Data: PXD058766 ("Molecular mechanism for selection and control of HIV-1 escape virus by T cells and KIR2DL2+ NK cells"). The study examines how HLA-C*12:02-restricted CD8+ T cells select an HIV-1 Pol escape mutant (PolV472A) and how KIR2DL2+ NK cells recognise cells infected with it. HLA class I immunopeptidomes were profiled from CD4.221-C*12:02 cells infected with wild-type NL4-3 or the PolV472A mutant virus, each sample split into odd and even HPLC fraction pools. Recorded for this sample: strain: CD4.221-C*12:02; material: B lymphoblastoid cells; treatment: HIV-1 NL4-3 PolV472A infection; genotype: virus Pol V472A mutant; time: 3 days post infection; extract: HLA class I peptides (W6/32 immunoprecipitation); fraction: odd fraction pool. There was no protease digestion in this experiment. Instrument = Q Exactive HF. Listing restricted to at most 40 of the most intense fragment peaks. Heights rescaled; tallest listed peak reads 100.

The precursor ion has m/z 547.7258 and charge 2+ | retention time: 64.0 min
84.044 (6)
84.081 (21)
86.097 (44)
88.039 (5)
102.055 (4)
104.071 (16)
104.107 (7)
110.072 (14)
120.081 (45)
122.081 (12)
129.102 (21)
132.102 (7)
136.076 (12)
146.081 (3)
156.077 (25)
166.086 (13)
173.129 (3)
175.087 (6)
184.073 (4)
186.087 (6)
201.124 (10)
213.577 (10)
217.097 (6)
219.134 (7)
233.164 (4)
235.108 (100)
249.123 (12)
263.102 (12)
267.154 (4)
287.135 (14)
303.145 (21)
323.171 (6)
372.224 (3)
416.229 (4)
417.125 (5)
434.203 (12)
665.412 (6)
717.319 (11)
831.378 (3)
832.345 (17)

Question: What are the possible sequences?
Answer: DFDGDEIFH - high

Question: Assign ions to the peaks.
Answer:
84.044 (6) imm(E-H2O)
84.081 (21) n/a
86.097 (44) imm(L/I)
88.039 (5) a1
102.055 (4) imm(E)
104.071 (16) n/a
104.107 (7) n/a
110.072 (14) imm(H)
120.081 (45) imm(F)
122.081 (12) n/a
129.102 (21) n/a
132.102 (7) n/a
136.076 (12) n/a
146.081 (3) n/a
156.077 (25) y1
166.086 (13) n/a
173.129 (3) n/a
175.087 (6) n/a
184.073 (4) n/a
186.087 (6) n/a
201.124 (10) n/a
213.577 (10) n/a
217.097 (6) n/a
219.134 (7) n/a
233.164 (4) n/a
235.108 (100) a2
249.123 (12) n/a
263.102 (12) b2
267.154 (4) n/a
287.135 (14) n/a
303.145 (21) y2
323.171 (6) n/a
372.224 (3) n/a
416.229 (4) y3
417.125 (5) internal DGDE
434.203 (12) n/a
665.412 (6) n/a
717.319 (11) y6
831.378 (3) n/a
832.345 (17) y7

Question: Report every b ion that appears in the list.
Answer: b2.

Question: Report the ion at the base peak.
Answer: m/z 235.108 is assigned as a2, that is, the first 2 residues (DF), charge 1+, minus CO.

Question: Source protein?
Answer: HLA class II histocompatibility antigen, DR alpha chain (HLA-DRA, P01903, Homo sapiens), residues 50 to 58.

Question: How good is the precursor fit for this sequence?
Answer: That is an error of +1.6 ppm, since the calculated m/z is 547.7249.